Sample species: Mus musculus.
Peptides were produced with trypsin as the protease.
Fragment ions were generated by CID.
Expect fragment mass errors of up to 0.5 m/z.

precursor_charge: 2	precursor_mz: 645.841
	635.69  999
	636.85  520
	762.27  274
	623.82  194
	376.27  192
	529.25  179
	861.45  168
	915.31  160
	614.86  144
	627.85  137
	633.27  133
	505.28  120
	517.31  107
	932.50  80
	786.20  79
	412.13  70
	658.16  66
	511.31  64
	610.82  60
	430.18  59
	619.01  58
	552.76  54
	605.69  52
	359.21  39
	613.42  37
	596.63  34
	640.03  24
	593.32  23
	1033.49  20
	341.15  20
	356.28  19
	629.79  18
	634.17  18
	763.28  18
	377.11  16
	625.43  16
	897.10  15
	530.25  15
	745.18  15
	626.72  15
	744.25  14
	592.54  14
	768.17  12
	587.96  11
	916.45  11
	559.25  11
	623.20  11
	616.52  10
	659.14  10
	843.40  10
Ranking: {"DAATAVEQEK[TMT6plex]": "confident"}
Calculated monoisotopic mass: 1289.6666 Da; Share of listed intensity explained: 43%; Bond coverage: 8 of 9; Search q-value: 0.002; From protein: BAG family molecular chaperone regulator 2 (Bag2, Q91YN9); Protein's organism: Mus musculus; Observed mass: 1289.667 Da
Peak assignments:
	635.69  999 [?]
	636.85  520 [?]
	762.27  274 [y4]
	623.82  194 [?]
	376.27  192 [y1]
	529.25  179 [b6]
	861.45  168 [y5]
	915.31  160 [b9]
	614.86  144 [?]
	627.85  137 [?]
	633.27  133 [y3]
	505.28  120 [y2]
	517.31  107 [y7++]
	932.50  80 [y6]
	786.20  79 [b8]
	412.13  70 [b5-H2O]
	658.16  66 [b7]
	511.31  64 [b6-H2O]
	610.82  60 [?]
	430.18  59 [b5]
	619.01  58 [?]
	552.76  54 [y8++]
	605.69  52 [?]
	359.21  39 [?]
	613.42  37 [?]
	596.63  34 [?]
	640.03  24 [?]
	593.32  23 [?]
	1033.49  20 [y7]
	341.15  20 [?]
	356.28  19 [?]
	629.79  18 [?]
	634.17  18 [y3 isotope]
	763.28  18 [y4 isotope]
	377.11  16 [y1 isotope]
	625.43  16 [?]
	897.10  15 [?]
	530.25  15 [b6 isotope]
	745.18  15 [?]
	626.72  15 [?]
	744.25  14 [?]
	592.54  14 [?]
	768.17  12 [?]
	587.96  11 [?]
	916.45  11 [b9 isotope]
	559.25  11 [?]
	623.20  11 [?]
	616.52  10 [?]
	659.14  10 [b7 isotope]
	843.40  10 [?]